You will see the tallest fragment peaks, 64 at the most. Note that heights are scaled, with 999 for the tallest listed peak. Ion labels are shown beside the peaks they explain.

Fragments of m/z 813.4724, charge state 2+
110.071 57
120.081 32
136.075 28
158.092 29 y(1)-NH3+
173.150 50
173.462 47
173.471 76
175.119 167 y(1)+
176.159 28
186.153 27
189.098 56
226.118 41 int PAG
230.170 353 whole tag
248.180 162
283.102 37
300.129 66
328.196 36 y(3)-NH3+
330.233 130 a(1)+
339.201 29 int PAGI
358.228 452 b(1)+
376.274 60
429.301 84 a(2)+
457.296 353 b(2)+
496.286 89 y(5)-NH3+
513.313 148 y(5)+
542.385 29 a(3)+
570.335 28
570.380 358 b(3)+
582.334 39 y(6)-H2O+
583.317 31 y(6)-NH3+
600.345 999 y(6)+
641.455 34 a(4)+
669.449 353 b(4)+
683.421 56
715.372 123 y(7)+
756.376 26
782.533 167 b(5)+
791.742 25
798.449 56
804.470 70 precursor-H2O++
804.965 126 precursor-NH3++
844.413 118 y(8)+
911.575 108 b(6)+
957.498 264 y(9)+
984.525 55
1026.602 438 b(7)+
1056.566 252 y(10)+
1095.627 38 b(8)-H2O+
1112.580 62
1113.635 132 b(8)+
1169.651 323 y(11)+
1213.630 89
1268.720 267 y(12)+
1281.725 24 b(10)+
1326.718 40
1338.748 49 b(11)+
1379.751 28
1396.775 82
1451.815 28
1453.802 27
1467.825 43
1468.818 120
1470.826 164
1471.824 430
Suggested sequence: (tmt)-QVLVLEDSPAGIR
Probability: 99%
Modified residues: a TMT 6/10/11-plex tag on the N-terminus; Error: -3.0 ppm; Bonds covered: 11 of 12; From protein: Dl-glycerol-3-phosphatase-like protein (CTHT_0059930, G0SEW4); Position in protein: 171-183; Protein's organism: Chaetomium thermophilum; Neutral mass: 1624.930 Da; Order not shown by the fragments: P9-A10

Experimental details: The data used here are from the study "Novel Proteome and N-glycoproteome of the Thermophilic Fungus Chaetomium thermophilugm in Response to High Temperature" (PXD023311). Species: Thermochaetoides thermophila. Recorded for this sample: strain: CGMCC 3.17990; material: mycelium; medium: CCM medium; time: 3 days growth; temperature: 30, 50 and 55 °C mixed in one TMT set; fraction: 18. The digest was prepared with trypsin. For these measurements the instrument was Q Exactive Plus and fragmentation was done by HCD.